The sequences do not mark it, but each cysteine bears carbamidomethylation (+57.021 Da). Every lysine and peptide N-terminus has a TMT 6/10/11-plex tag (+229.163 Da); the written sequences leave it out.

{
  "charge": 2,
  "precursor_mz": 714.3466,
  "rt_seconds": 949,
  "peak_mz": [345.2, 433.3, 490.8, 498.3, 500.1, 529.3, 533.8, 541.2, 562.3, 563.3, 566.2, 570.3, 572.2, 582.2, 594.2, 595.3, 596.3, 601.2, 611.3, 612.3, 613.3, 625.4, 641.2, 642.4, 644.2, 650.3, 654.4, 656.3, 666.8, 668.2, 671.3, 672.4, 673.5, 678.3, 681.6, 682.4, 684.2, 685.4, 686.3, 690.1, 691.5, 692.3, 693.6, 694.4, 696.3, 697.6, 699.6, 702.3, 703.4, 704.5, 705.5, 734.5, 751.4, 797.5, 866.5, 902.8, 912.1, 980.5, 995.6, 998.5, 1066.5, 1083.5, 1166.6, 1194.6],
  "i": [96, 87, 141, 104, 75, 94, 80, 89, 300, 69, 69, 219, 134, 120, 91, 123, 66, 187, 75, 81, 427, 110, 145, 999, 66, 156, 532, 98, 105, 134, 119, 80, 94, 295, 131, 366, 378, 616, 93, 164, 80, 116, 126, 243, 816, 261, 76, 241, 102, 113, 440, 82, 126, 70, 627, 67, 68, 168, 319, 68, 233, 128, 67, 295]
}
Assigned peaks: -
Top hit: unidentified
Observed mass: 1426.679 Da

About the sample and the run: The sample material stems from Homo sapiens. Conditions of this sample: run type: fraction series; strain: Jurkat; material: cells; health: T-cell acute lymphoblastic leukemia cell line; time: 4 hours; tmt channels: vehicle (DMSO) x3, ALV1 1 µM, ALV2 1 µM; fraction: 14. Enzyme used for proteolysis: trypsin. Instrument: Orbitrap Fusion Lumos, CID. Expect fragment mass errors of up to 0.5 m/z.